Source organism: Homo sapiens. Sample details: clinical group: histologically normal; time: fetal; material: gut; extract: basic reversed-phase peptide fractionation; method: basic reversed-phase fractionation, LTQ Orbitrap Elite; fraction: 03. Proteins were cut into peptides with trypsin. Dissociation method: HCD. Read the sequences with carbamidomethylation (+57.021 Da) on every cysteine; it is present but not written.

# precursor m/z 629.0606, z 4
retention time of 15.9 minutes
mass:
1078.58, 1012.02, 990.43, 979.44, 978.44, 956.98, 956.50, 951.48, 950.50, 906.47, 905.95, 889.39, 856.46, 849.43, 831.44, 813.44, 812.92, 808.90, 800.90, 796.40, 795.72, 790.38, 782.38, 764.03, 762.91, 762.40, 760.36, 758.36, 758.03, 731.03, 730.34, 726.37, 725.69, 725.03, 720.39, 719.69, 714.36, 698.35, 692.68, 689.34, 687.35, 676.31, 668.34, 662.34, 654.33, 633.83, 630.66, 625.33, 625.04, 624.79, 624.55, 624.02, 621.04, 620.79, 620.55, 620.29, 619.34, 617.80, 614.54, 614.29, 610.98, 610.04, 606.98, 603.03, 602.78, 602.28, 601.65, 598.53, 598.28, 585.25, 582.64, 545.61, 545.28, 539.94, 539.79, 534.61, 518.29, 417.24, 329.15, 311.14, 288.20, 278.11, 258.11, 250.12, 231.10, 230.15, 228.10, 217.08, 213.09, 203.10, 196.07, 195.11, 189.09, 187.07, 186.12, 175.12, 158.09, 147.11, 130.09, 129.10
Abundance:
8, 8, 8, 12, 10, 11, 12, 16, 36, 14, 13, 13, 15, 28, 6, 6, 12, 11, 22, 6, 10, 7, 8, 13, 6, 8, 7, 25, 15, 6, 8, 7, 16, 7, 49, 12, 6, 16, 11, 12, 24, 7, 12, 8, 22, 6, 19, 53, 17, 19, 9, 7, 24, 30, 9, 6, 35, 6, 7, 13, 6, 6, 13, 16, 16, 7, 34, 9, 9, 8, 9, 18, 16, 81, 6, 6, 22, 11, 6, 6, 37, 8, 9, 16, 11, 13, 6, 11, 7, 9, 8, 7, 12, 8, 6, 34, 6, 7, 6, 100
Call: KSEEQTGETKESTKTETTTEIR
Estimated confidence: very high, 99%
Calculated monoisotopic mass: 2512.2140 Da
Matched intensity: 29%
Bond coverage: 17 of 21
Protein: Ankyrin-2 (ANK2, Q01484)
Position in protein: 2253-2274
Residues the ladder does not order: S2-Q5, S12-T13
Fragment annotation:
m/z 158.09: y1-17
m/z 175.12: y1
m/z 288.20: y2
m/z 417.24: y3
m/z 518.29: y4
m/z 539.79: y9^2+
m/z 585.25: b5-17
m/z 602.28: b5
m/z 619.34: y5
m/z 624.55: p-18^4+
m/z 633.83: y11^2+
m/z 689.34: y12-18^2+
m/z 698.35: y12^2+
m/z 720.39: y6
m/z 760.36: b7
m/z 762.40: y13^2+
m/z 782.38: b14^2+
m/z 795.72: y21^3+
m/z 812.92: y14^2+
m/z 831.44: y7-18
m/z 849.43: y7
m/z 889.39: b8
m/z 905.95: y16^2+
m/z 950.50: y8
m/z 956.50: y17^2+
m/z 990.43: b9
m/z 1078.58: y9